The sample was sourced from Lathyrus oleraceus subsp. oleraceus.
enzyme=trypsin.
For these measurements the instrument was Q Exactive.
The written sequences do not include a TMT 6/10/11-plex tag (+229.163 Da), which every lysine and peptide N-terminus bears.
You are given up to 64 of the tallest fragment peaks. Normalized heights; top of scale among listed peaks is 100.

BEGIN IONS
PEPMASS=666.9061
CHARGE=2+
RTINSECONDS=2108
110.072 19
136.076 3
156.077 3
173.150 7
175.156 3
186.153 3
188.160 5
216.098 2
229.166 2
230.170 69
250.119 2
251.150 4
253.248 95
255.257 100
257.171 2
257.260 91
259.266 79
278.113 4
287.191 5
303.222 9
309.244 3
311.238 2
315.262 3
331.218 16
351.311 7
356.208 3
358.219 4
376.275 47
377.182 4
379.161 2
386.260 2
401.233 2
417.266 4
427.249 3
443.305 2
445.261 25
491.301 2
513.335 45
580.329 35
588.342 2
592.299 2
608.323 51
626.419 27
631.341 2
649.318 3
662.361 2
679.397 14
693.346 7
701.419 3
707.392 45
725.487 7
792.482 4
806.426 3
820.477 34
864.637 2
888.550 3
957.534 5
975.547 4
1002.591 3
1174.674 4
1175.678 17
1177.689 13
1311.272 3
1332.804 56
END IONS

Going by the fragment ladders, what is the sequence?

The precursor at m/z 666.9061, charge 2+, has a neutral mass of 1331.798 Da.

y ladder from the C-terminus, baseline water + proton = 19.018:
y1 376.275: +357.257 = K(+229.16)
y2 513.335: +137.060 = H
y3 626.419: +113.084 = L/I
y4 725.487: +99.068 = V
y5 888.550: +163.063 = Y
y6 1002.591: +114.041 = N
Subtract the last y ion from the whole peptide (MH+): 330.21 = T with the terminal +229.16

In the b series, reading runs from the N-terminus and begins at a proton (1.007):
b1 331.218: +330.211 = T with the terminal +229.16
b2 445.261: +114.043 = N
b3 608.323: +163.062 = Y
b4 707.392: +99.069 = V
b5 820.477: +113.085 = L/I
b6 957.534: +137.057 = H
From the last b ion up to MH+ less water: 357.26 = K(+229.16)

The spectrum is assigned to TNYVLHK, calculated mass 1331.797 Da. The masses do not tell L from I, so that choice is not read from the ladders.

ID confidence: 0.99
Assigned peaks: Imm-H (110.072), Imm-Y (136.076), cleaved tag (230.170), a1 (303.222), b1 (331.218), y1 (376.275), int(NYV) (377.182), a2 (417.266), b2-H2O (427.249), b2 (445.261), y2 (513.335), a3 (580.329), b3 (608.323), y3 (626.419), a4 (679.397), b4 (707.392), y4 (725.487), a5 (792.482), b5 (820.477), y5 (888.550), b6 (957.534), y6 (1002.591), precursor (1332.804)